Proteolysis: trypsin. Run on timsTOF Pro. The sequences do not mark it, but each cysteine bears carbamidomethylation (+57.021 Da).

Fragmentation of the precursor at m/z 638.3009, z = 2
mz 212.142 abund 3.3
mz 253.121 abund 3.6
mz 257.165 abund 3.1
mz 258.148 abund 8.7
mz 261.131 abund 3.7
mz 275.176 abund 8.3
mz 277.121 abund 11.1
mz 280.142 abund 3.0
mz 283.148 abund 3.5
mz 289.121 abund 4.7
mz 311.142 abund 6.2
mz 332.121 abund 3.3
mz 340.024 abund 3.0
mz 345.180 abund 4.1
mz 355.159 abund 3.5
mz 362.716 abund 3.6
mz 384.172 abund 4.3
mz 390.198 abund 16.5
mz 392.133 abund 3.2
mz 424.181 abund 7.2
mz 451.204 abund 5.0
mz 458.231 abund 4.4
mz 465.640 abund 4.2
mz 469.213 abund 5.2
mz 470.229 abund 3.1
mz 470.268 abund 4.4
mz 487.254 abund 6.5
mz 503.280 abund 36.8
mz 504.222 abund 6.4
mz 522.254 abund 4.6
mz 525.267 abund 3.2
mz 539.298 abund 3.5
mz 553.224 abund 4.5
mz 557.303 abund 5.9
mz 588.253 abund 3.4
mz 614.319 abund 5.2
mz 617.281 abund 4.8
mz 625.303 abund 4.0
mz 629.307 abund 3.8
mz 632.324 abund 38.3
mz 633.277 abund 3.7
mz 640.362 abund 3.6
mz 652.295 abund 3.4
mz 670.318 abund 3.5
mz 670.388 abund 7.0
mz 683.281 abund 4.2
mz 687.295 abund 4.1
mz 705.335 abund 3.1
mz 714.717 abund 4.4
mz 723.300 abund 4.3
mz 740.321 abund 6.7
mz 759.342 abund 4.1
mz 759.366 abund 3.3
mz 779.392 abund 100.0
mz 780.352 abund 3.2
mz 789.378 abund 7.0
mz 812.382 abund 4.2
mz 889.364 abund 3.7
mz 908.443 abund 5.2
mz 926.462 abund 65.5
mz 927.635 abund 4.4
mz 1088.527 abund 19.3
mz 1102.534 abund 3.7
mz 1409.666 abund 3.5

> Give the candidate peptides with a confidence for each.
- GEYFFELDQK (99%)

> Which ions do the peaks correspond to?
y2-NH3+: 258.15
b3-H2O+: 332.12
y3+: 390.20
y4+: 503.28
y5-H2O+: 614.32
y5+: 632.32
y6+: 779.39
y7-H2O+: 908.44
y7+: 926.46

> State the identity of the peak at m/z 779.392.
For m/z 779.392, the assignment is y6+: the last 6 residues (FELDQK), charge 1+.

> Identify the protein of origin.
Vitronectin a (vtna, A0A8C9YRG2, Sander lucioperca), residues 211 to 220.